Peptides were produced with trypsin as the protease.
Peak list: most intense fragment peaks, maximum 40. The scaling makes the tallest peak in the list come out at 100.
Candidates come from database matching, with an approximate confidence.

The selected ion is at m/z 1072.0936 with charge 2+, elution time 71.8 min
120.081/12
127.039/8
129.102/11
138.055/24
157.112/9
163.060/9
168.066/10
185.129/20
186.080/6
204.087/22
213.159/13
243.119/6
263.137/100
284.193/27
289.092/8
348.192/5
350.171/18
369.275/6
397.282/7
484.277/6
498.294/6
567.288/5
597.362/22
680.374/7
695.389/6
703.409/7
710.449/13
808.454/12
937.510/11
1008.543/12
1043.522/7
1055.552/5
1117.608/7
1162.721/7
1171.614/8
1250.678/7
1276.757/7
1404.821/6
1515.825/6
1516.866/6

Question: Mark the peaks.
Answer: 263.137 [y2]; 350.171 [y3]; 213.159 [b2]; 284.193 [b3]; 397.282 [b4]; 597.362 [b6]; 710.449 [b7]; 1162.721 [b11]; 1276.757 [b12]; 1404.821 [b13]; 185.129 [internal LA]; 567.288 [internal PQVNQ]; 680.374 [internal PQVNQI]; 120.081 [immonium F]

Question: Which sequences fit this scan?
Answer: VLAIAEIKPQVNQIEFSPF
Estimated probability: 99%

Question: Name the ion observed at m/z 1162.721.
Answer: That's b11 at m/z 1162.721, in other words the first 11 residues (VLAIAEIKPQV), charge 1+.

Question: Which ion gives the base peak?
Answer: m/z 263.137 represents y2, namely the last 2 residues (PF), charge 1+.

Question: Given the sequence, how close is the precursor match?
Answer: Error +0.1 ppm vs. calculated m/z 1072.0935.

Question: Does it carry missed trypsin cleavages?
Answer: No.